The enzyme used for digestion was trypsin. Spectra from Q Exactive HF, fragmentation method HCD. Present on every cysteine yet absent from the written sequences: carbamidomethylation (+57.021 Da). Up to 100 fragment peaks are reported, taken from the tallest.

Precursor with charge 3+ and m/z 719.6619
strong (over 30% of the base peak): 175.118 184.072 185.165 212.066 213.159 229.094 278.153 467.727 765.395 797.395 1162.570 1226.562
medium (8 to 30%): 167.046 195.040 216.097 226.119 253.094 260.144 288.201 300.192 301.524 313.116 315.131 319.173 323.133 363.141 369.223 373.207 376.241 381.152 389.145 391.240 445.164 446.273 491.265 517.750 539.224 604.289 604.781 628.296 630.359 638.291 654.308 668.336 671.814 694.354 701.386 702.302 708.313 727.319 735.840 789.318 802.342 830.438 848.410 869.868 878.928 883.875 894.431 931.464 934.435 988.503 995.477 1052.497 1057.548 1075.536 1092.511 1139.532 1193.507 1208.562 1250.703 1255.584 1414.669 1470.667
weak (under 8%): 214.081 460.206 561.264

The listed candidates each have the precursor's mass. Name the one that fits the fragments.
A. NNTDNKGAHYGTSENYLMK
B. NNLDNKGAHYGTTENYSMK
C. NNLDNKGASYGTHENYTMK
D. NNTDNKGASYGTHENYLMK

D
Matched b and y ions: 11 for A, 3 for B, 2 for C and 16 for D.

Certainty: very strong, 99%
Annotation:
mz,ion
212.066,b2-NH3
216.097,internal GAS
229.094,b2
260.144,y2-H2O
278.153,y2
313.116,b3-NH3
363.141,internal HEN-H2O
381.152,internal HEN
391.240,y3
445.164,b4
467.727,y7²⁺
628.296,y10²⁺
668.336,y5
671.814,y11²⁺
727.319,y13-NH3²⁺
735.840,y13²⁺
797.395,y6
802.342,b15²⁺
848.410,y15-NH3²⁺
883.875,b16²⁺
934.435,y7
1092.511,y9
1255.584,y10
1470.667,y13
Probable second peptide in the scan: LVSSGTEATM(+15.99)SAIR [z=2] - y1 175.118, b2 213.159, y2 288.201, b3 300.192, y4 446.273, y6 694.354, y7 765.395, y8 894.431, y11 1139.532